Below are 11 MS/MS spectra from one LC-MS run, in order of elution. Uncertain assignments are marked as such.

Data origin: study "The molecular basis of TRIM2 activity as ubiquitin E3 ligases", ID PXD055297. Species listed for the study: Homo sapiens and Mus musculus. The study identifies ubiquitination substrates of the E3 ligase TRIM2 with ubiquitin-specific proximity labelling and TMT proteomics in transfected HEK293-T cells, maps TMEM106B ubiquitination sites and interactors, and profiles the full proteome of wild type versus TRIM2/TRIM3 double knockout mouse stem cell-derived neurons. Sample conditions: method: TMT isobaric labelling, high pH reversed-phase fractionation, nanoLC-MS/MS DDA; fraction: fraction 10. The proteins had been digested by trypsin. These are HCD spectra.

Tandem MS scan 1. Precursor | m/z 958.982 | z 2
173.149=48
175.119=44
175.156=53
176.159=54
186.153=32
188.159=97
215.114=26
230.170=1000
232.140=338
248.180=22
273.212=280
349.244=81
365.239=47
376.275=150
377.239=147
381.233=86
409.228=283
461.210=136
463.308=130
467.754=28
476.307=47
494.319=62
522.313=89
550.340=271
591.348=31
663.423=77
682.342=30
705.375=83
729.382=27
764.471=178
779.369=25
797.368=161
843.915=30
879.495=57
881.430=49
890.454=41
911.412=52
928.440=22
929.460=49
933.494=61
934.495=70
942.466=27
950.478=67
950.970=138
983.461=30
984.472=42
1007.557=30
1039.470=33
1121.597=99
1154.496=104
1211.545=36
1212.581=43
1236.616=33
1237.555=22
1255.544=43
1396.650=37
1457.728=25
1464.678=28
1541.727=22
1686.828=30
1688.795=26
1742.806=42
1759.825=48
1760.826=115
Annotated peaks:
  175.12 y(1) +R
  232.14 y(2) +G
  461.21 y(4) +ND
  933.49 y(6) +K[+229.1629]D
  377.24 b(1) +[+229.1629]-F
  476.31 b(2) +V
  705.38 b(4) +ND
  983.46 b(6) +YD
  215.11 y(2)-NH3
  349.24 a(1)
  230.17 tag ion
  934.50 y(6) M+1
  984.47 b(6) M+1
ID: [+229.1629]-FVNDYDK[+229.1629]DNDGR selected as M+1
Estimated confidence: firm
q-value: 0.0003
Observed mass: 1915.949 Da (M+1 peak)
Order taken from the database: N3-D4, Y5-D6, K7-D8, N9-D10

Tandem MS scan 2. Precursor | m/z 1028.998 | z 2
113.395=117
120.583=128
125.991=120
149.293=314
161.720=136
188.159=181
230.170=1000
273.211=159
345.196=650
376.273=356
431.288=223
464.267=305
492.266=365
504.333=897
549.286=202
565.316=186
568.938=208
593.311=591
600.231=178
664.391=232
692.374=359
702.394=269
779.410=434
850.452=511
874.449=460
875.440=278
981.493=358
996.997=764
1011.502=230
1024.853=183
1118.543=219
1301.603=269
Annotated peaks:
  376.27 y(1) +K[+229.1629]
  504.33 y(2) +Q
  345.20 b(1) +[+229.1629]-D
  492.27 b(2) +F
  593.31 b(3) +T
  692.37 b(4) +V
  779.41 b(5) +S
  850.45 b(6) +A
  981.49 b(7) +M
  1118.54 b(8) +H
  702.39 y(4)-CH4SO
  874.45 y(6)-CH4SO
  1011.50 y(7)-CH4SO
  464.27 a(2)
  565.32 a(3)
  230.17 tag ion
ID: [+229.1629]-DFTVSAMHGDM[+15.9949]DQK[+229.1629] selected as M+1
Estimated confidence: firm
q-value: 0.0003
Observed mass: 2055.981 Da (M+1 peak)
Order taken from the database: G9-D12

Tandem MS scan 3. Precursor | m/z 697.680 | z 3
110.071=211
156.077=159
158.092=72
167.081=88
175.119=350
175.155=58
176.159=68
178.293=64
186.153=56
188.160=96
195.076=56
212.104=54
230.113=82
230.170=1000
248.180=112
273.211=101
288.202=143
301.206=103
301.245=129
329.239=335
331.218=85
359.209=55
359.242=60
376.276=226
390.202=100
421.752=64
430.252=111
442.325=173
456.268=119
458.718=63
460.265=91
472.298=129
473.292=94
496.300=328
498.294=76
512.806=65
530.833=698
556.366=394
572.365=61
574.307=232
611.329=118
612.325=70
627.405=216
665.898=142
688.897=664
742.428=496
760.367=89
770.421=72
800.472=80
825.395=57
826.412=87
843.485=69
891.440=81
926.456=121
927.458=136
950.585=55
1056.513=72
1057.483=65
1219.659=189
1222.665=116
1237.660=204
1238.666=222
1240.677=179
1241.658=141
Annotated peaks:
  175.12 y(1) +R
  288.20 y(2) +L
  359.24 y(3) +A
  496.30 y(4) +H
  611.33 y(5) +D
  329.24 b(1) +[+229.1629]-V
  442.33 b(2) +L
  556.37 b(3) +N
  627.41 b(4) +A
  742.43 b(5) +D
  843.49 b(6) +T
  158.09 y(1)-NH3
  926.46 y(8)-CH4SO
  301.25 a(1)
  110.07 H immonium
  230.17 tag ion
  927.46 y(8)-CH4SO M+1
ID: [+229.1629]-VLNADTQETM[+15.9949]MDHALR selected as M+1
Estimated confidence: tentative
Also possible: [+229.1629]-VLNADTQETMM[+15.9949]DHALR selected as M+1, tentative
Observed mass: 2090.018 Da (M+1 peak)

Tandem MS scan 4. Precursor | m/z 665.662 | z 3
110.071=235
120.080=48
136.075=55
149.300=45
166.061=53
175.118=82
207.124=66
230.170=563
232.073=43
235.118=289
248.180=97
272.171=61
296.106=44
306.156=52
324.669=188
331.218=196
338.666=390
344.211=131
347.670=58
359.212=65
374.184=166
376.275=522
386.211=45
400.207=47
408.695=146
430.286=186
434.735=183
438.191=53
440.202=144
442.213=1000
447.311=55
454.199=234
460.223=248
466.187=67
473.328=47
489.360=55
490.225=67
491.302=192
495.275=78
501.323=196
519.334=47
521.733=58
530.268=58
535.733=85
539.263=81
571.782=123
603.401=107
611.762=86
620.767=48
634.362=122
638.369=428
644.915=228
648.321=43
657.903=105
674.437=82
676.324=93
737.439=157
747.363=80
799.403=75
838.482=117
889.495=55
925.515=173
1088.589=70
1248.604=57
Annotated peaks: no assignments
ID: unknown
Observed mass: 1993.964 Da

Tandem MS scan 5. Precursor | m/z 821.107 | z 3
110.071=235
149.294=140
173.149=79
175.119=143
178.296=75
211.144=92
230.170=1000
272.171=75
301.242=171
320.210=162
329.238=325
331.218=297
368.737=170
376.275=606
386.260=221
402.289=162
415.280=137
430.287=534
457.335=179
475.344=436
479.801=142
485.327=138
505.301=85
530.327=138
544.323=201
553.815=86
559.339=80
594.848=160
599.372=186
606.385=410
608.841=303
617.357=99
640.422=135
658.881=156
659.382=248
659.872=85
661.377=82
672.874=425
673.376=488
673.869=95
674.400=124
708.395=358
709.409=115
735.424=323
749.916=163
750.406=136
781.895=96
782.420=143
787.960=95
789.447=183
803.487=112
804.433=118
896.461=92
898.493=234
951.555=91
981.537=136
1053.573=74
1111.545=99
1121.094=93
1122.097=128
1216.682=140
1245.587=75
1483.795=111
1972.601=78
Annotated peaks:
  376.28 y(1) +K[+229.1629]
  475.34 y(2) +V
  606.39 y(3) +M
  735.42 y(4) +E
  898.49 y(5) +Y
  415.28 b(3)++ +[+229.1629]-K[+229.1629]LE
  479.80 b(4)++ +E
  544.32 b(5)++ +E
  1216.68 b(6) +E
  608.84 b(6)++
  672.87 b(7)++ +Q
  708.40 b(8)++ +A
  457.34 y(2)-H2O
  230.17 tag ion
  673.38 b(7)++ M+1
ID: [+229.1629]-K[+229.1629]LEEEEQAM[+15.9949]YEMVK[+229.1629] selected as M+1
Estimated confidence: firm
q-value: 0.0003
Observed mass: 2460.299 Da (M+1 peak)
Order taken from the database: K1-E3

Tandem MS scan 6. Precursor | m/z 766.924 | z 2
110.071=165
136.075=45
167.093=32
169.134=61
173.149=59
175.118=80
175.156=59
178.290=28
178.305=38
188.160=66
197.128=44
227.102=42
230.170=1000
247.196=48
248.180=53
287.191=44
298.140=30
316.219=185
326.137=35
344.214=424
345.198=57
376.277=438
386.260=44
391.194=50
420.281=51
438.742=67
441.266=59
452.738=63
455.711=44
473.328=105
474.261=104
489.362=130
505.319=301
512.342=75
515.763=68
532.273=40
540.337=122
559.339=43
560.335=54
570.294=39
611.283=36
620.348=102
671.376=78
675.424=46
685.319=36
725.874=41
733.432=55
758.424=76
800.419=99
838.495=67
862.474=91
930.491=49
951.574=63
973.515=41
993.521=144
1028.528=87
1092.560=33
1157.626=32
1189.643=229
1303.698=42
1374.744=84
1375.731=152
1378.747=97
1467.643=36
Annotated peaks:
  376.28 y(1) +K[+229.1629]
  505.32 y(2) +E
  620.35 y(3) +N[+0.9840]
  733.43 y(4) +L
  862.47 y(5) +E
  993.52 y(6) +M
  1189.64 y(8) +PV
  344.21 b(1) +[+229.1629]-N
  441.27 b(2) +P
  540.34 b(3) +V
  671.38 b(4) +M
  800.42 b(5) +E
  1028.53 b(7) +LN[+0.9840]
  316.22 a(1)
  512.34 a(3)
  169.13 int. PV-CO
  197.13 int. PV
  570.29 int. PVMEL
  685.32 int. PVMELN[+0.9840]
  230.17 tag ion
ID: [+229.1629]-NPVMELN[+0.9840]EK[+229.1629]
Estimated confidence: firm
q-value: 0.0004
Observed mass: 1531.833 Da
Order taken from the database: none

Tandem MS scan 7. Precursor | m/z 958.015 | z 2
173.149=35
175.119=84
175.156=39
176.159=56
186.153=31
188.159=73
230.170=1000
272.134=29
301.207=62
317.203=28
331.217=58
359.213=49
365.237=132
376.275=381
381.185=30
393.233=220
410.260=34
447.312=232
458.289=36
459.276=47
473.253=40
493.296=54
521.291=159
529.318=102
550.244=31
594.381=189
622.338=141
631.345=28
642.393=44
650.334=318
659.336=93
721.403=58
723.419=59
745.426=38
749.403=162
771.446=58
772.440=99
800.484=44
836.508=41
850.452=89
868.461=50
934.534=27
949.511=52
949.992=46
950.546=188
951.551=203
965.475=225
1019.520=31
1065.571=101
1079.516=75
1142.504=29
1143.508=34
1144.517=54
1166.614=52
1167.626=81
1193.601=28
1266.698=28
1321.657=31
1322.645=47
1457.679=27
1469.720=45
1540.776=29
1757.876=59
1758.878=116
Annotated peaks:
  376.28 y(1) +K[+229.1629]
  447.31 y(2) +A
  594.38 y(3) +F
  723.42 y(4) +E
  836.51 y(5) +L
  950.55 y(6) +N
  1065.57 y(7) +N[+0.9840]
  1166.61 y(8) +T
  393.23 b(1) +[+229.1629]-Y
  521.29 b(2) +Q
  650.33 b(3) +E
  749.40 b(4) +V
  850.45 b(5) +T
  965.48 b(6) +N[+0.9840]
  1079.52 b(7) +N
  1321.66 b(9) +LE
  365.24 a(1)
  493.30 a(2)
  622.34 a(3)
  721.40 a(4)
  230.17 tag ion
  951.55 y(6) M+1
ID: [+229.1629]-YQEVTN[+0.9840]NLEFAK[+229.1629]
Estimated confidence: firm
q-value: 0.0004
Observed mass: 1914.015 Da
Order taken from the database: none

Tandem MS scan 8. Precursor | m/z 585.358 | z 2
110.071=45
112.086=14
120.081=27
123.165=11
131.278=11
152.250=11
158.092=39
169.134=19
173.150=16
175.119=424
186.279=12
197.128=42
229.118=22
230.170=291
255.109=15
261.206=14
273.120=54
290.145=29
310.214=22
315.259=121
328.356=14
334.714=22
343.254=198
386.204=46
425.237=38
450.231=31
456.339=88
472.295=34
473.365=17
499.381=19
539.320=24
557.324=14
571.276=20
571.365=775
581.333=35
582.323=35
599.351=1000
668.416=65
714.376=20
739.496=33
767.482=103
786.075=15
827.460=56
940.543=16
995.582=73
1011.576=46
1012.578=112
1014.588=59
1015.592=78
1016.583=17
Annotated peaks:
  175.12 y(1) +R
  290.15 y(2) +D
  599.35 y(5) +PVL
  714.38 y(6) +D
  827.46 y(7) +I
  343.25 b(1) +[+229.1629]-I
  456.34 b(2) +I
  571.37 b(3) +D
  668.42 b(4) +P
  767.48 b(5) +V
  158.09 y(1)-NH3
  273.12 y(2)-NH3
  386.20 y(3)-NH3
  581.33 y(5)-H2O
  582.32 y(5)-NH3
  315.26 a(1)
  169.13 int. PV-CO
  197.13 int. PV
  229.12 int. ID
  310.21 int. PVL
  425.24 int. IDPV
  112.09 R-NH3 immonium
  230.17 tag ion
ID: [+229.1629]-IIDPVLDR
Estimated confidence: firm
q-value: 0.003
Observed mass: 1168.701 Da
Peptide ends: one end was not made by the enzyme
Order taken from the database: none

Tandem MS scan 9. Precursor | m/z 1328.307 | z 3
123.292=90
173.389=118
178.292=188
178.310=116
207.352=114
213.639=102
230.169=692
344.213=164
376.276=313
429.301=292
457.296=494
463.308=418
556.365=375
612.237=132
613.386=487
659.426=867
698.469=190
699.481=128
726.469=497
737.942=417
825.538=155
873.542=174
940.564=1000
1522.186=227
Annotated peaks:
  376.28 y(1) +K[+229.1629]
  463.31 y(2) +S
  659.43 y(4) +PV
  737.94 y(9)++
  344.21 b(2) +[+229.1629]-GG
  457.30 b(3) +L
  556.37 b(4) +V
  613.39 b(5) +G
  726.47 b(6) +L
  825.54 b(7) +V
  940.56 b(8) +D
  429.30 a(3)
  230.17 tag ion
ID: [+229.1629]-GGLVGLVDYPDDDEDDDEDEDK[+229.1629]EDTLPVSK[+229.1629] selected as M+1
Estimated confidence: good
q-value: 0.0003
Observed mass: 3981.899 Da (M+1 peak)
Order taken from the database: G1-G2, Y9-D21, K22-L26, P27-V28

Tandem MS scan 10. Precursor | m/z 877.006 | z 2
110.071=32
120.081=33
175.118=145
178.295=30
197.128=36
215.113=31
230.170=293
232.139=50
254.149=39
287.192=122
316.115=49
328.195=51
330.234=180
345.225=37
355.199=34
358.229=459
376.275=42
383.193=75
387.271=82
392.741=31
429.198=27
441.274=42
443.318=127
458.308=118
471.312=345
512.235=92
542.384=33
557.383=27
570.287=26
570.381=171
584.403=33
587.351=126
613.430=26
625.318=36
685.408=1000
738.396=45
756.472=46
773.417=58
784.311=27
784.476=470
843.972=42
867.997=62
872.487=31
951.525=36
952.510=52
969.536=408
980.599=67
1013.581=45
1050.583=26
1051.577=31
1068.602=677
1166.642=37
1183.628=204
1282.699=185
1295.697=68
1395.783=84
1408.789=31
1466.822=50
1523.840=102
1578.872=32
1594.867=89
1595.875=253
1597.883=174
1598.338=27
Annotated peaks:
  175.12 y(1) +R
  232.14 y(2) +G
  345.23 y(3) +L
  458.31 y(4) +L
  587.35 y(5) +E
  773.42 y(7) +GE
  872.49 y(8) +V
  969.54 y(9) +P
  1068.60 y(10) +V
  1183.63 y(11) +D
  1282.70 y(12) +V
  1395.78 y(13) +I
  1466.82 y(14) +A
  287.19 b(1) +[+229.1629]-G
  358.23 b(2) +A
  471.31 b(3) +I
  570.38 b(4) +V
  685.41 b(5) +D
  784.48 b(6) +V
  980.60 b(8) +PV
  1295.70 b(11) +GEE
  1408.79 b(12) +L
  215.11 y(2)-NH3
  328.20 y(3)-NH3
  951.53 y(9)-H2O
  952.51 y(9)-NH3
  1051.58 y(10)-NH3
  330.23 a(2)
  443.32 a(3)
  542.38 a(4)
  868.00 p-H2O++
  197.13 int. VP
  254.15 int. PVG
  316.12 int. GEE
  383.19 int. PVGE
  429.20 int. GEEL
  512.24 int. PVGEE
  625.32 int. PVGEEL
  230.17 tag ion
ID: [+229.1629]-GAIVDVPVGEELLGR
Estimated confidence: firm
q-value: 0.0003
Observed mass: 1751.997 Da
Peptide ends: one end was not made by the enzyme
Order taken from the database: G9-E10

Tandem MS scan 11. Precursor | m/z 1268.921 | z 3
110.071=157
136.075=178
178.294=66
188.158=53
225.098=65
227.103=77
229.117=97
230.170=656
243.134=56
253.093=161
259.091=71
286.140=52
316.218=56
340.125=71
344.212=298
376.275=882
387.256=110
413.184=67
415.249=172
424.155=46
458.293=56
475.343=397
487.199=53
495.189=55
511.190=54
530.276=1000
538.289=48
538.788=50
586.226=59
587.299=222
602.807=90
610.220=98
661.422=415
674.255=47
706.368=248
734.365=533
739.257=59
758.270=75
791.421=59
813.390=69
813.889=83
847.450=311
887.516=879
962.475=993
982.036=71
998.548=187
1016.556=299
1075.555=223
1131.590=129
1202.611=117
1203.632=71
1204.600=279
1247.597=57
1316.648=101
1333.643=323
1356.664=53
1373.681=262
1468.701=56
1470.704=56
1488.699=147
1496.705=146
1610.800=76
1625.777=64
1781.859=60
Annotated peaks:
  376.28 y(1) +K[+229.1629]
  475.34 y(2) +V
  661.42 y(3) +W
  887.52 y(5) +PE
  1016.56 y(6) +E
  1131.59 y(7) +D
  1202.61 y(8) +A
  1373.68 y(10) +GN
  1488.70 y(11) +D
  1625.78 y(12) +H
  813.39 y(12)++
  344.21 b(1) +[+229.1629]-N
  415.25 b(2) +A
  530.28 b(3) +D
  587.30 b(4) +G
  734.37 b(5) +F
  847.45 b(6) +I
  962.48 b(7) +D
  1075.56 b(8) +L
  1204.60 b(9) +E
  1333.64 b(10) +E
  1496.71 b(11) +Y
  998.55 y(6)-H2O
  1356.66 y(10)-NH3
  1470.70 y(11)-H2O
  316.22 a(1)
  387.26 a(2)
  706.37 a(5)
  225.10 int. SH
  227.10 int. EP
  229.12 int. ID
  243.13 int. LE
  253.09 int. HD
  259.09 int. EE
  286.14 int. IGD
  340.13 int. SHD
  413.18 int. PEW
  424.16 int. HDGN
  487.20 int. DLEE
  110.07 H immonium
  136.08 Y immonium
  230.17 tag ion
  813.89 y(12)++ M+1
ID: [+229.1629]-NADGFIDLEEYIGDM[+15.9949]YSHDGNADEPEWVK[+229.1629] selected as M+1
Estimated confidence: firm
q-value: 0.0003
Observed mass: 3803.741 Da (M+1 peak)
Order taken from the database: I12-S17, G20-N21, P25-E26